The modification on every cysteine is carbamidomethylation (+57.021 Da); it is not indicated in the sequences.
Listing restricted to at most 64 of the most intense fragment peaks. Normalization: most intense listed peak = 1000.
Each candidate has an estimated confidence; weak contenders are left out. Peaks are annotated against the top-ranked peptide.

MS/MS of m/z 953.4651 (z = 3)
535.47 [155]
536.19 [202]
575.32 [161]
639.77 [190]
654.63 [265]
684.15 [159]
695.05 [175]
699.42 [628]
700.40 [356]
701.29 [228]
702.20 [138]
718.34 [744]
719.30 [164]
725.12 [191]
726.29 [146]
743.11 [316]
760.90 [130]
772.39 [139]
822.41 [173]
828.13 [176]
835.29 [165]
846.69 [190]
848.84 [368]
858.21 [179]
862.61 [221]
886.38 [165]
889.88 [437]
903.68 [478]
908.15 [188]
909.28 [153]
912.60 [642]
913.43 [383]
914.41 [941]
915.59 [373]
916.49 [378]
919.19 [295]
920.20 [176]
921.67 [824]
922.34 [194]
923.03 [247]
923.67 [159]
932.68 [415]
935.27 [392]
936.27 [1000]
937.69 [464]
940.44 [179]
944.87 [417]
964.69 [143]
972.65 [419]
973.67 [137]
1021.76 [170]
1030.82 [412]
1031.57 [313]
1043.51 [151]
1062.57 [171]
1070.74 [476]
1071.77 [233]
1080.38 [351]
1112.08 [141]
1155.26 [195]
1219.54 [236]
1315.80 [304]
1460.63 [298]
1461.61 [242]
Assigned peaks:
ion	m/z
y8	914.41
y6	718.34
y12^2+ or b6	699.42
b19^2+	1070.74
b17^2+	972.65
y18^2+	1030.82
y8 M+1	915.59
y19^2+	1080.38
b13	1460.63
b13 M+1	1461.61
y15^2+ or b16^2+	908.15
y14^2+	828.13
y6 M+1	719.30
y9 or b10	1043.51
Possible identities:
1) NNEELVVSASCKEPEQEPVPAQFQK via the M+1 peak (0.40)
2) NN(+0.98)EELVVSASCKEPEQEPVPAQFQK (0.25)
3) N(+0.98)NEELVVSASCKEPEQEPVPAQFQK (0.20)

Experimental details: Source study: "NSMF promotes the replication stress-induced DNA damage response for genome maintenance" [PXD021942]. The biological source of the sample is Homo sapiens. Sample details: strain: HEK293T; material: cell lysate; extract: FLAG-M2 immunoprecipitation, in-gel digest. Digestion: trypsin. MS/MS on Orbitrap Fusion Lumos, fragmentation by CID. Low-resolution MS/MS; allow 0.5 m/z on fragment masses.